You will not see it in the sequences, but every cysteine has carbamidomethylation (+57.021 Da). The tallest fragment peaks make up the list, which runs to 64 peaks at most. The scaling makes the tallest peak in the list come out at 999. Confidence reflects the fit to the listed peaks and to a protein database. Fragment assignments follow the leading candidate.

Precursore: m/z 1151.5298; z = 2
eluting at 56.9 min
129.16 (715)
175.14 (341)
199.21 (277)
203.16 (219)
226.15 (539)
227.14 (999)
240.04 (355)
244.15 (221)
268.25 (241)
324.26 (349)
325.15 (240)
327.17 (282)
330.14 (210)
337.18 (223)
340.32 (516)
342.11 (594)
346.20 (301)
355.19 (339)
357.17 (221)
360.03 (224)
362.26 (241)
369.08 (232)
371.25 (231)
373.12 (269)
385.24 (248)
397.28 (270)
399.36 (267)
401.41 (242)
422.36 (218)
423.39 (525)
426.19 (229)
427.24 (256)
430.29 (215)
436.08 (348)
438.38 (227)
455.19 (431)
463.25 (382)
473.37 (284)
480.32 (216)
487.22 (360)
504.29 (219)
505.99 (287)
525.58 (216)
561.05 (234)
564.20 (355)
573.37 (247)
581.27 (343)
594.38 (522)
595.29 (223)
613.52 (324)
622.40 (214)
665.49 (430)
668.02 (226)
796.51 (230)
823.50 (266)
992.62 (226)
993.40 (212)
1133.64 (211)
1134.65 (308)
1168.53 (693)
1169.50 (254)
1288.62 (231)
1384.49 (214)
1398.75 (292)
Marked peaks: y3 +TNK at 362.26, y4 +T at 463.25, y5 +T at 564.20, y6 +T at 665.49, y8 +SA at 823.50, y11 +PFT at 1168.53, b3 +EKD at 373.12, b9 at 1134.65, y1-H2O at 129.16, y2-NH3 at 244.15, b2-H2O at 240.04, b3-H2O at 355.19, b5-H2O at 581.27, y11 isotope at 1169.50
Proposed sequence: EKDPEIFCDPFTSATTTTNK
Est. probability: 0.90
Formula: C99H152N24O37S; Precursor error: -0.9 ppm; Explained intensity: 26%; Protein match: Epidermal growth factor receptor substrate 15 (EPS15, P42566); Order taken from the database: E1-D3, P4-D9, P10-T12, S13-A14, T18-K20

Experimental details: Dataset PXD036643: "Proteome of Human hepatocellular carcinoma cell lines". Sample species: Homo sapiens. Sample conditions: run type: fraction series; strain: HCCLM3; material: cultured cells; health: hepatocellular carcinoma; medium: DMEM with 10% fetal bovine serum; extract: whole-cell lysate tryptic peptides, high-pH reversed-phase fractionated; fraction: 3. Proteins were subjected to digestion with trypsin. Instrument = Q Exactive HF; fragmentation = HCD. Fragment tolerance: 0.5 m/z.